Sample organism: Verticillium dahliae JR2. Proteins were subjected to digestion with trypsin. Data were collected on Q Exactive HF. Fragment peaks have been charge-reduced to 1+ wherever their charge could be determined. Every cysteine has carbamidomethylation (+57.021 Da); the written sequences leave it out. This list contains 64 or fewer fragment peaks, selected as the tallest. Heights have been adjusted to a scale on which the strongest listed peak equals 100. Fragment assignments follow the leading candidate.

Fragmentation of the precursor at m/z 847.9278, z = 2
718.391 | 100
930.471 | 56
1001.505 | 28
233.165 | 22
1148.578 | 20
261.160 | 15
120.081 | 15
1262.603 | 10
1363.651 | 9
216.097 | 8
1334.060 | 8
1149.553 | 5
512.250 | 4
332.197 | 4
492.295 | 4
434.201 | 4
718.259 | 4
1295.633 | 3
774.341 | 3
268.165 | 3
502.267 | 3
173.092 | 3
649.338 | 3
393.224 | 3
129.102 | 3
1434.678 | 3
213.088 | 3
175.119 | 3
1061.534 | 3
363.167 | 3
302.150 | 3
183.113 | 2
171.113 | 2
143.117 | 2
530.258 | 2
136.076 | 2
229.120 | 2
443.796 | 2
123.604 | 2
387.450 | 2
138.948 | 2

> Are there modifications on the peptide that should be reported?
No, nothing to report.

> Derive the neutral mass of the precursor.
1693.841 Da, i.e. (m/z − 1.00728) × 2.

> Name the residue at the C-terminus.
Arginine, symbol R.

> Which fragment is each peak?
immonium F = 120.08, internal VA-CO = 143.12, internal VA = 171.11, internal AT = 173.09, y1 = 175.12, internal PD = 213.09, internal TN = 216.10, internal EV = 229.12, a2 = 233.17, b2 = 261.16, b3 = 332.20, internal TNF = 363.17, y3 = 393.22, internal FATN = 434.20, y4 = 492.30, b5-NH3 = 530.26, y6 = 718.39, y8 = 930.47, y9 = 1001.51, y10 = 1148.58, y11 = 1262.60, y12 = 1363.65

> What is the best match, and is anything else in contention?
IFATNFAPDPEVAFR
Estimated probability: 0.99
Alternatives: none close

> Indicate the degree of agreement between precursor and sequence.
The computed m/z is 847.9305; the error is therefore -3.2 ppm.